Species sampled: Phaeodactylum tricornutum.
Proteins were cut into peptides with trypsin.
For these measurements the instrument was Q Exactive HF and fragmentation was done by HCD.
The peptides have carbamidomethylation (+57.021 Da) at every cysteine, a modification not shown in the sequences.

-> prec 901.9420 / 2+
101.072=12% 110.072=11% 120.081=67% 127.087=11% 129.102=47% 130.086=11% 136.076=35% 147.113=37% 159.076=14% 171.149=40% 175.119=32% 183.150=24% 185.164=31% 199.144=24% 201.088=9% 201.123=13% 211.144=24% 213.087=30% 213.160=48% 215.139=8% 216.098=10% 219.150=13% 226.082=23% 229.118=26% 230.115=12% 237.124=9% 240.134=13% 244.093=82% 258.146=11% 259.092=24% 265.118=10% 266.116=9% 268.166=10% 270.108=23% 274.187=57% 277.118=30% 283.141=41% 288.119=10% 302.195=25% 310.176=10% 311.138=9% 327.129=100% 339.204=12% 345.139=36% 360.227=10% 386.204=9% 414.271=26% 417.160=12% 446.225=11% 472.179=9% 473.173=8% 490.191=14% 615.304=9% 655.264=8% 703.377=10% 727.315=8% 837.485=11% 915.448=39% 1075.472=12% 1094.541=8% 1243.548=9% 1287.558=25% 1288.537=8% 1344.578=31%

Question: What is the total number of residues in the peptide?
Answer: Number of residues: 16.

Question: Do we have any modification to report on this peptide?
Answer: No, none to report.

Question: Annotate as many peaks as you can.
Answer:
120.081 immonium F
175.119 y1
185.164 a2
213.160 b2
270.108 int. GPD
274.187 y2
360.227 b3
703.377 y6
915.448 y8
1075.472 y9
1287.558 y11
1344.578 y12

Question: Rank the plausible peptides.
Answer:
1. LVFVGPDCPDTNVDVR, 0.99